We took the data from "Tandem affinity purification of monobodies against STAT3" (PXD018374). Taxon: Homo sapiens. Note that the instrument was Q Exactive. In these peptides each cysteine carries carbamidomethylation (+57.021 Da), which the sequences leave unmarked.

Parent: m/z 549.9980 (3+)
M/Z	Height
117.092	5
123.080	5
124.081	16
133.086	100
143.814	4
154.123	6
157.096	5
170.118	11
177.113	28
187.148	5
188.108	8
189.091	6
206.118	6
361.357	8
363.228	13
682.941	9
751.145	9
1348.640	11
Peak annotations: no assignments
Leading candidate: no peptide assigned
Precursor neutral mass: 1646.972 Da